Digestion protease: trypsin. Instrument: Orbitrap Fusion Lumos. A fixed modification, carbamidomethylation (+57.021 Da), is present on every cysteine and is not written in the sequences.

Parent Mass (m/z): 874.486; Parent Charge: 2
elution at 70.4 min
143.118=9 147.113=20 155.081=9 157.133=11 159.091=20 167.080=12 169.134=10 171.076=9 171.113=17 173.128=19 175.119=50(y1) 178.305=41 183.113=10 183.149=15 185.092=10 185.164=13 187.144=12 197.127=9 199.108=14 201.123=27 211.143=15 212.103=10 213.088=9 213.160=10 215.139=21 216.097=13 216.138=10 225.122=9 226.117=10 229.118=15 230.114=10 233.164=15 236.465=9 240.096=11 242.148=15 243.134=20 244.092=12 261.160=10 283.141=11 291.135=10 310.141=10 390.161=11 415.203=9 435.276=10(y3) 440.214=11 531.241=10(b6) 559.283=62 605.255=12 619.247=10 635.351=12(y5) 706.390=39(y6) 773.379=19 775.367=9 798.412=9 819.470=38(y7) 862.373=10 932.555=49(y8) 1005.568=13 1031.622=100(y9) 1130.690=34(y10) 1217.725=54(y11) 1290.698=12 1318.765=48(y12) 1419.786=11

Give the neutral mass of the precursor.
The expression (m/z − 1.00728) × 2 evaluates to 1746.957 Da.

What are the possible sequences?
VGDGTTSVVILAAEFLR
Posterior probability: 99%
Other candidates: n/a

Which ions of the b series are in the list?
b6.